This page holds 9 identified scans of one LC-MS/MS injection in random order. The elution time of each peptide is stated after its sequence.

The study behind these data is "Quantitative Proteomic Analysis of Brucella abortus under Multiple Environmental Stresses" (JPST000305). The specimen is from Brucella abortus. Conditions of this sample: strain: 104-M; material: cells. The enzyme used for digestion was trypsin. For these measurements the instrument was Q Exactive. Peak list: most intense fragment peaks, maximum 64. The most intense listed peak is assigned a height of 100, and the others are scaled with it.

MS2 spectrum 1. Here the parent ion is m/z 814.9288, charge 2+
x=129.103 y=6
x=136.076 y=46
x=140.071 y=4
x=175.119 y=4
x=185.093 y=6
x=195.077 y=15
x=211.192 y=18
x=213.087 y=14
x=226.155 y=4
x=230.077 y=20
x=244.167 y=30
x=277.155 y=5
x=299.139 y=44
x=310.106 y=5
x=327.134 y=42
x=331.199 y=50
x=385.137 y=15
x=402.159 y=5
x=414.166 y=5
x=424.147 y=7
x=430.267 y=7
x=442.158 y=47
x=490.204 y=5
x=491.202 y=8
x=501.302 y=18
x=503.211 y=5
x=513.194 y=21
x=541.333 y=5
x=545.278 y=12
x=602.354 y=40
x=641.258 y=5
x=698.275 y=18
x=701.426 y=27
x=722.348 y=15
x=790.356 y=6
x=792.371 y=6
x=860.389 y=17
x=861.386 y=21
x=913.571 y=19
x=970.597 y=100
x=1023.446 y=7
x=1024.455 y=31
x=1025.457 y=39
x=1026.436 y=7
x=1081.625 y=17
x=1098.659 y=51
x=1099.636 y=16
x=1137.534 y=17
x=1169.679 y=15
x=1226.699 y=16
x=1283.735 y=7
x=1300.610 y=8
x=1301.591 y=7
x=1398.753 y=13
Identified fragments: 244.17 -> y2 +PK, 331.20 -> y3 +S, 430.27 -> y4 +V, 501.30 -> y5 +A, 602.35 -> y6 +T, 701.43 -> y7 +V, 913.57 -> y9 +VL, 970.60 -> y10 +G, 1098.66 -> y11 +Q, 1169.68 -> y12 +A, 1226.70 -> y13 +G, 1283.74 -> y14 +G, 1398.75 -> y15 +D, 129.10 -> y1-H2O, 226.16 -> y2-H2O, 1081.63 -> y11-NH3, 213.09 -> b2-H2O, 385.14 -> b4-H2O, 442.16 -> b5-H2O, 513.19 -> b6-H2O, 641.26 -> b7-H2O, 698.28 -> b8-H2O, 185.09 -> int SP, 230.08 -> int DGG
Sequence: ETDGGAQGVLVTAVSPK
Confidence: 99%
Eluted at 45.8 min

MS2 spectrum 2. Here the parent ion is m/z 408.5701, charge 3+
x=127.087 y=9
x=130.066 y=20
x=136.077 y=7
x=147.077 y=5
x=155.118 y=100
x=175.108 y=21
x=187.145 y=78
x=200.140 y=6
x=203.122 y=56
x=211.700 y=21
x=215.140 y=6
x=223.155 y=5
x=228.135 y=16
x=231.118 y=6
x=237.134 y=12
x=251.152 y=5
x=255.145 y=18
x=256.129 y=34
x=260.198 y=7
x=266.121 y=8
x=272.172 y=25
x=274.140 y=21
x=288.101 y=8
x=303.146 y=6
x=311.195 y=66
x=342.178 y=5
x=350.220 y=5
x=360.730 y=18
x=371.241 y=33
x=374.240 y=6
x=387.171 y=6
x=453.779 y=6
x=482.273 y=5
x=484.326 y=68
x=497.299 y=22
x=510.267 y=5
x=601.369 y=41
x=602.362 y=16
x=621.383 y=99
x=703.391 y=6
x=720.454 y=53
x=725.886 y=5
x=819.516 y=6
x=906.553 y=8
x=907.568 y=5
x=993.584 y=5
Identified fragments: 272.17 -> y2 +PR, 371.24 -> y3 +V, 484.33 -> y4 +I, 621.38 -> y5 +H, 311.20 -> y5++, 720.45 -> y6 +V, 360.73 -> y6++, 819.52 -> y7 +V, 906.55 -> y8 +S, 453.78 -> y8++, 993.58 -> y9 +S, 497.30 -> y9++, 231.12 -> b2 +VM, 255.15 -> y2-NH3, 387.17 -> b4-H2O, 203.12 -> a2, 223.16 -> int HI-CO, 237.13 -> int VH, 251.15 -> int HI, 256.13 -> int SSV-H2O, 274.14 -> int SSV, 350.22 -> int VHI
Sequence: VMSSVVHIVPR
Confidence: 99%
Eluted at 38.9 min

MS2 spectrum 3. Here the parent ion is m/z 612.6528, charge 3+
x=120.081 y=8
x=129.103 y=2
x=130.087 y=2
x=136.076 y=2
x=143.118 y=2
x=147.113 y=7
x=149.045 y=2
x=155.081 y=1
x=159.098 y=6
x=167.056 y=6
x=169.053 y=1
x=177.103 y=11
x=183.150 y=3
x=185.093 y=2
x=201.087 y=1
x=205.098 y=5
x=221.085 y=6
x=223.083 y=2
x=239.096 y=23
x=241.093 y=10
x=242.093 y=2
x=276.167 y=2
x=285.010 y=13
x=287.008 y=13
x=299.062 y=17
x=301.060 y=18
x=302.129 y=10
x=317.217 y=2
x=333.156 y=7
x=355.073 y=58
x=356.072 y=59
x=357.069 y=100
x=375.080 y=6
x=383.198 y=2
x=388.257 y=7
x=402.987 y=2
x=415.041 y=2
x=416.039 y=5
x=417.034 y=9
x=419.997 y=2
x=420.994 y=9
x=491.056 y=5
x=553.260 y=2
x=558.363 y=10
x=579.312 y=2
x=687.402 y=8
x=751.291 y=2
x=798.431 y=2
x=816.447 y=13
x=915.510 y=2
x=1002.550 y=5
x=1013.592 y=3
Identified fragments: 147.11 -> y1 +K, 317.22 -> y3 +AV, 388.26 -> y4 +A, 558.36 -> y6 +GI, 687.40 -> y7 +E, 816.45 -> y8 +E, 915.51 -> y9 +V, 1002.55 -> y10 +S, 205.10 -> b2 +GF, 333.16 -> b3 +Q, 129.10 -> y1-H2O, 130.09 -> y1-NH3, 798.43 -> y8-H2O, 177.10 -> a2, 120.08 -> imm F
Sequence: GFQVTTAESVEEGIAAVK
Confidence: 99%
Eluted at 60.7 min

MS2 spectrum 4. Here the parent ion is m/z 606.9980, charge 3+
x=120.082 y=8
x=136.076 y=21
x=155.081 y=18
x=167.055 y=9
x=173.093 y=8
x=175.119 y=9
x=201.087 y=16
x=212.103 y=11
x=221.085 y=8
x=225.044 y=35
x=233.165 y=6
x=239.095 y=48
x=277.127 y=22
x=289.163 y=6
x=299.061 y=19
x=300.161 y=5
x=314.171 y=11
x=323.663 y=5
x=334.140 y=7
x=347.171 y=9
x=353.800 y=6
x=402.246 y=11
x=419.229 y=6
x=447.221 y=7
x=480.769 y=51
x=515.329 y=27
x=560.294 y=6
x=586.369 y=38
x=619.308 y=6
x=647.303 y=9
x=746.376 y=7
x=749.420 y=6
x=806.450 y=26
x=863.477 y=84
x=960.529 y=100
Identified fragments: 175.12 -> y1 +R, 289.16 -> y2 +N, 402.25 -> y3 +L, 515.33 -> y4 +L, 586.37 -> y5 +A, 749.42 -> y6 +Y, 806.45 -> y7 +G, 863.48 -> y8 +G, 960.53 -> y9 +P, 480.77 -> y9++, 201.09 -> b2 +AE, 314.17 -> b3 +I, 647.30 -> b6 +FEG, 173.09 -> a2, 619.31 -> a6, 155.08 -> int PG, 212.10 -> int PGG, 334.14 -> int FEG, 447.22 -> int IFEG, 120.08 -> imm F, 136.08 -> imm Y
Sequence: AEIFEGIVPGGYALLNR
Confidence: 99%
Eluted at 71.2 min

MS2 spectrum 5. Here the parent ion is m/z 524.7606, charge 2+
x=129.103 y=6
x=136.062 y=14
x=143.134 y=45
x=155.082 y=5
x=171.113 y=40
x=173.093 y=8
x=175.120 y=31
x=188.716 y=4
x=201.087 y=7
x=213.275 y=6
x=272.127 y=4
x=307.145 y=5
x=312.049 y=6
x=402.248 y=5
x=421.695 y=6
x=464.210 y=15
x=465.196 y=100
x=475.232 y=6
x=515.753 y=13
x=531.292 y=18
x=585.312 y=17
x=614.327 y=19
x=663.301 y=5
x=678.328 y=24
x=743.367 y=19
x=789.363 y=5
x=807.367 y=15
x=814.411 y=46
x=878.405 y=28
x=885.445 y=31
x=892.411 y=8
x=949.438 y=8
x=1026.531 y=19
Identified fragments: 175.12 -> y1 +R, 402.25 -> y3 +NL, 531.29 -> y4 +E, 678.33 -> y5 +M(+15.99), 807.37 -> y6 +E, 878.41 -> y7 +A, 949.44 -> y8 +A, 475.23 -> y8++, 171.11 -> b2 +VA, 614.33 -> y5-CH4SO, 743.37 -> y6-CH4SO, 789.36 -> y6-H2O, 814.41 -> y7-CH4SO, 885.45 -> y8-CH4SO, 515.75 -> p-H2O++, 272.13 -> int AAE
Sequence: VAAEM(+15.99)ENLR
Confidence: 99%
Eluted at 18.4 min

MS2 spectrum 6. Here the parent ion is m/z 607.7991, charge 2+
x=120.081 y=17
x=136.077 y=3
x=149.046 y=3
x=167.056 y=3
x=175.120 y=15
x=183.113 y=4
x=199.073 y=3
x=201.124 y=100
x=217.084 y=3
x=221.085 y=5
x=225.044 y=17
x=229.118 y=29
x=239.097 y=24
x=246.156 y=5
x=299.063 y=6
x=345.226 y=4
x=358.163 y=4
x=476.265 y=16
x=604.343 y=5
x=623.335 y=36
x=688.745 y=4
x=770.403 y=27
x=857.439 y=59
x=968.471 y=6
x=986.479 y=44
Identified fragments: 175.12 -> y1 +R, 246.16 -> y2 +A, 345.23 -> y3 +V, 476.27 -> y4 +M, 623.34 -> y5 +F, 770.40 -> y6 +F, 857.44 -> y7 +S, 986.48 -> y8 +E, 229.12 -> b2 +DL, 358.16 -> b3 +E, 968.47 -> y8-H2O, 201.12 -> a2, 199.07 -> int ES-H2O, 217.08 -> int ES, 120.08 -> imm F
Sequence: DLESFFMVAR
Confidence: 99%
Eluted at 72.2 min

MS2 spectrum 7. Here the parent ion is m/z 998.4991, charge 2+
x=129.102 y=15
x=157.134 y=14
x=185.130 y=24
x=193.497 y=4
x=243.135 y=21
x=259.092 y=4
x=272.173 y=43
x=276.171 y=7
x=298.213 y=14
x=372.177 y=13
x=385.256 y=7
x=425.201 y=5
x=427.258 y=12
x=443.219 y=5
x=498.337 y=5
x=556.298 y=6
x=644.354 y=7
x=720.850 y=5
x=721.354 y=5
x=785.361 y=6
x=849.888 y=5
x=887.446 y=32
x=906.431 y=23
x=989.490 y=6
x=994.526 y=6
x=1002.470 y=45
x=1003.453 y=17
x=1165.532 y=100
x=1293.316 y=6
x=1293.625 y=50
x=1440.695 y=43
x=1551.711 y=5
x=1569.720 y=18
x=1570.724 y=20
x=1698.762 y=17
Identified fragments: 272.17 -> y2 +PR, 385.26 -> y3 +I, 644.35 -> y5 +MQ, 887.45 -> y7 +NE, 1002.47 -> y8 +D, 1165.53 -> y9 +Y, 1293.63 -> y10 +K, 1440.70 -> y11 +F, 720.85 -> y11++, 849.89 -> y13++ +EE, 906.43 -> y14++ +L, 185.13 -> b2 +AL, 298.21 -> b3 +L, 427.26 -> b4 +E, 556.30 -> b5 +E, 994.53 -> b8 +FKY, 157.13 -> a2, 989.49 -> p-H2O++, 243.14 -> int LE, 259.09 -> int EE, 276.17 -> int FK, 372.18 -> int LEE, 721.35 -> y11++ 13C
Sequence: ALLEEFKYDNEMQIPR
Confidence: 99%
Eluted at 58.3 min

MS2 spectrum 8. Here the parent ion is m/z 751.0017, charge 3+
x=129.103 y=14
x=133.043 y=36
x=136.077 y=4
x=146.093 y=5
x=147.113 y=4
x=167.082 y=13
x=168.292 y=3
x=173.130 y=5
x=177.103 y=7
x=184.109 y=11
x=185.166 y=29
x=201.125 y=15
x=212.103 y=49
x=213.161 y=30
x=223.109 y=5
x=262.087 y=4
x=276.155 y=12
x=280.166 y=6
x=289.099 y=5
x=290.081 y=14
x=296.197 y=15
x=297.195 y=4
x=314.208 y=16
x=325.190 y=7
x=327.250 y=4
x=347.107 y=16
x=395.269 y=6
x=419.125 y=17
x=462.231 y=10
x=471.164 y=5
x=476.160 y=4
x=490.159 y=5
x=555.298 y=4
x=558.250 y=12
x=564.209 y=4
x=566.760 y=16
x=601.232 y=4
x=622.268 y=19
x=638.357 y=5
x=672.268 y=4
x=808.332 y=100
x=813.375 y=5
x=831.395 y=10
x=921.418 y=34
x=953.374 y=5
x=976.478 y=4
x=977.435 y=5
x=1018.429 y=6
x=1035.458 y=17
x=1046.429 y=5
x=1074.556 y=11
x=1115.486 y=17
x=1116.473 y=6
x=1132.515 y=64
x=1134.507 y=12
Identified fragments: 147.11 -> y1 +K, 276.16 -> y2 +E, 462.23 -> y3 +W, 622.27 -> y4 +C(+57.02), 808.33 -> y6 +GE, 921.42 -> y7 +I, 1035.46 -> y8 +N, 1132.52 -> y9 +P, 566.76 -> y9++, 213.16 -> b2 +LV, 314.21 -> b3 +T, 831.40 -> b7, 129.10 -> y1-H2O, 223.11 -> y3-NH3++, 1018.43 -> y8-NH3, 1115.49 -> y9-NH3, 558.25 -> y9-NH3++, 296.20 -> b3-H2O, 395.27 -> b4-H2O, 555.30 -> b5-H2O, 185.17 -> a2, 173.13 -> int VT-CO, 184.11 -> int PN-CO, 201.13 -> int VT, 212.10 -> int PN, 262.09 -> int C(+57.02)E-CO, 289.10 -> int AGC(+57.02), 290.08 -> int C(+57.02)E, 325.19 -> int PNI, 419.13 -> int C(+57.02)EE, 476.16 -> int EC(+57.02)W, 490.16 -> int C(+57.02)EEA, 133.04 -> imm C(cam)
Sequence: LVTVC(+57.02)EEAGC(+57.02)PNIGEC(+57.02)WEK
Confidence: 99%
Eluted at 52.6 min

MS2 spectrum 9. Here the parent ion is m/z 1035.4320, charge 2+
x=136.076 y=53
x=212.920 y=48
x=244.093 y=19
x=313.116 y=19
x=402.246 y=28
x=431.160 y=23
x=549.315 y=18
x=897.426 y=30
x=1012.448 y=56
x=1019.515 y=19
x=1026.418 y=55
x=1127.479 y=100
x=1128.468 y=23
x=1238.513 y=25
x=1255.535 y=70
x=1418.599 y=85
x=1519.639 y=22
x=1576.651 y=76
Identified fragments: 402.25 -> y4, 549.32 -> y5 +F, 897.43 -> y8 +TSC(+57.02), 1012.45 -> y9 +D, 1127.48 -> y10 +D, 1255.54 -> y11 +Q, 1418.60 -> y12 +Y, 1519.64 -> y13 +T, 1576.65 -> y14 +G, 244.09 -> b2 +QD, 1238.51 -> y11-NH3, 313.12 -> b3-H2O, 1026.42 -> p-H2O++, 136.08 -> imm Y
Sequence: QDSYGTYQDDTSC(+57.02)FGLGR
Confidence: 99%
Eluted at 49.3 min